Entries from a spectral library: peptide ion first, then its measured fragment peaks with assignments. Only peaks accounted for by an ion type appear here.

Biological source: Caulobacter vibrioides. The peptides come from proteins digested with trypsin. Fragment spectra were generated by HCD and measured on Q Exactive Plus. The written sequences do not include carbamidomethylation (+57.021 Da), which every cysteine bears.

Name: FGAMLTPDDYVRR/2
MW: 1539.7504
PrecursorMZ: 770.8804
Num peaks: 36
112.087 12 imm(R-NH3)
120.081 20 imm(F)
136.076 7 imm(Y)
175.119 80 y1
199.107 18 int. TP
205.097 39 b2
215.139 14 int. LT
260.106 12 int. GAM
276.133 100 b3
373.191 14 int. GAML
379.180 8 a4
407.177 26 b4
460.732 47 y7 2+
492.265 13 a5
502.250 5 b5-H2O
511.257 13 y8 2+
520.259 6 b5
534.268 5 int. DYVR
567.799 19 y9 2+
593.355 49 y4
603.297 13 b6-H2O
621.305 18 b6
633.318 21 y10 2+
668.836 12 y11 2+
691.352 14 y5-NH3
708.380 39 y5
761.876 48 prec-H2O 2+
902.446 20 y7-H2O
903.429 50 y7-NH3
920.461 46 y7
1003.502 7 y8-H2O
1004.478 27 y8-NH3
1021.500 15 y8
1117.559 15 y9-NH3
1134.583 5 y9
1366.643 15 b12
How sure: 99%

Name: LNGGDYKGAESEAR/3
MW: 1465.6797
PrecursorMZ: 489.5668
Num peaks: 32
84.045 8 imm(E-H2O)
84.081 11 imm(K-NH3)
86.097 100 imm(L/I)
87.056 2 imm(N)
88.040 1 imm(D)
101.071 5 int. GA-CO
102.055 4 imm(E)
129.066 1 int. GA
136.076 26 imm(Y)
158.092 1 y1-NH3
172.071 2 int. NG
175.119 11 y1
200.139 1 a2
211.107 7 b2-NH3
228.134 6 b2
230.076 5 int. GGD
246.156 19 y2
292.164 5 int. YK
344.120 3 int. NGGD
375.200 1 y3
424.217 8 y8 2+
462.230 9 y4
505.751 6 y9 2+
554.255 1 y10-H2O 2+
591.277 6 y5
620.282 11 y12 2+
662.310 5 y6
668.795 7 y13-NH3 2+
677.308 6 y13 2+
719.331 38 y7
847.426 8 y8
1010.485 1 y9
How sure: 99%

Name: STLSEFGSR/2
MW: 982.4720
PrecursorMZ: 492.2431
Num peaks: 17
74.061 8 imm(T)
84.045 5 imm(E-H2O)
86.097 100 imm(L/I)
102.056 2 imm(E)
112.087 3 imm(R-NH3)
120.081 10 imm(F)
161.092 21 a2
171.076 11 b2-H2O
175.119 9 y1
189.087 22 b2
284.159 12 b3-H2O
319.173 8 y3
466.242 19 y4
595.280 12 y5
682.314 41 y6
777.380 3 y7-H2O
795.398 22 y7
How sure: 99%